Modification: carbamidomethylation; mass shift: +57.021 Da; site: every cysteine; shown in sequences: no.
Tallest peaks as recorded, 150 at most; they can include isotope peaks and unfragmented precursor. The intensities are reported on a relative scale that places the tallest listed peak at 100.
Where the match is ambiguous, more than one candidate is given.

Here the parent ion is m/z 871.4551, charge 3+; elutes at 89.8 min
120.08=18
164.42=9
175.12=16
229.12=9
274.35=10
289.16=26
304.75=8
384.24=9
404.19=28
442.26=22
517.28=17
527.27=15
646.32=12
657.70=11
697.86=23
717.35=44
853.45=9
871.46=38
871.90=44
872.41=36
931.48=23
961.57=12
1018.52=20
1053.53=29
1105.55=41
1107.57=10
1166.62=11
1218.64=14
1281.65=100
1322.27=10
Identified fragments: {"175.12": "y1+", "289.16": "y3+", "404.19": "y4+", "517.28": "y5+", "646.32": "y6+", "717.35": "y7+", "931.48": "y9+", "1018.52": "y10+", "1105.55": "y11+", "1218.64": "y12+", "384.24": "b4+", "853.45": "b9+", "1053.53": "b11+", "527.27": "b11++", "1166.62": "b12+", "1281.65": "b13+", "697.86": "b14++", "871.46": "precursor+++", "229.12": "internal-LD"}
Top candidate: GGLRPGSLDAEIDLLSSTLAELN(+0.98)GGR, 99%
PTMs: deamidation on N23; Share of listed intensity explained: 72%; Cleavages seen: 15 of 25; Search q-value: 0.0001; Source protein: Thyroid receptor-interacting protein 6 (TRIP6, Q15654); Position in protein: 86-111; Species: Homo sapiens; Residues whose order the peaks leave open: G1-R4, P5-D9, A10-E11, T18-L19

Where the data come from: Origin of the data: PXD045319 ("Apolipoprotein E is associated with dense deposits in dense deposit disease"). In terms of species, the sample is from Homo sapiens. Enzyme: trypsin.